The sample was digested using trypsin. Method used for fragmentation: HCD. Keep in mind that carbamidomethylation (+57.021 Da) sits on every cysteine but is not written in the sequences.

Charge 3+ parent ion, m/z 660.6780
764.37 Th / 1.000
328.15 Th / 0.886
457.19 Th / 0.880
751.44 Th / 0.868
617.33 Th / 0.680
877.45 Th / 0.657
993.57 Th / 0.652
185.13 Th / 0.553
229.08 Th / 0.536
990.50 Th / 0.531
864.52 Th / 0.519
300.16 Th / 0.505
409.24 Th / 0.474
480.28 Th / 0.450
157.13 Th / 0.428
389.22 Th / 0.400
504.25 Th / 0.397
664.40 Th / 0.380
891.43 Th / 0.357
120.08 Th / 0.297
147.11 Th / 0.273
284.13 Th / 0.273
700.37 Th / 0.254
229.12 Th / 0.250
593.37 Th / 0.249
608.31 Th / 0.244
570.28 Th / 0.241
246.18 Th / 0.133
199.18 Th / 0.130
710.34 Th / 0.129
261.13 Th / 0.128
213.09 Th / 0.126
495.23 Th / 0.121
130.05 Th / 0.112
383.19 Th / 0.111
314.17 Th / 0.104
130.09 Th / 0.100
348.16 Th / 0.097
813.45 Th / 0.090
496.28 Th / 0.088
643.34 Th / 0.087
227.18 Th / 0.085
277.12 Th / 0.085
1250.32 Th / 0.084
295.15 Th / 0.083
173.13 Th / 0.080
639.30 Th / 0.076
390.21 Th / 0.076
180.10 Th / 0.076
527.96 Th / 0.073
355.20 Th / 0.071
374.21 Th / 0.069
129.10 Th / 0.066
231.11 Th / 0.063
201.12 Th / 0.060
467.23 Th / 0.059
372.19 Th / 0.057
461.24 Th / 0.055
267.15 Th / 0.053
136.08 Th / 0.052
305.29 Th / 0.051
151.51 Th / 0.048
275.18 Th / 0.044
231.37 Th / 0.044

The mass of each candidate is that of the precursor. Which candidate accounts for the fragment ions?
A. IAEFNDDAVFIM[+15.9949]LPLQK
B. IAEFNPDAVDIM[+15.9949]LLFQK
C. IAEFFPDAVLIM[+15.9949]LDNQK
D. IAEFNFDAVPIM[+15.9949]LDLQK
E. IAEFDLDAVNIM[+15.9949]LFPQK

Option C.

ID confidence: 99%
What each peak is: y1 147.11, y2 275.18, y3 389.22, y4 504.25, y5 617.33, y6 764.37, y7 877.45, b2 185.13, b3 314.17, b4 461.24, b5 608.31, b8 891.43, b9 990.50, y1-H2O 129.10, y1-NH3 130.09, y3-NH3 372.19, y5-H2O++ 300.16, y6-CH4SO 700.37, y7-CH4SO 813.45, a2 157.13, LI-CO internal 199.18, LD-CO internal 201.12, PD internal 213.09, LI internal 227.18, LD internal 229.12, IM[+15.9949] internal 261.13, FF-CO internal 267.15, EF internal 277.12, PDA internal 284.13, FF internal 295.15, AEF internal 348.16, LIM[+15.9949] internal 374.21, PDAV internal 383.19, AEFF internal 495.23, PDAVL internal 496.28, imm F 120.08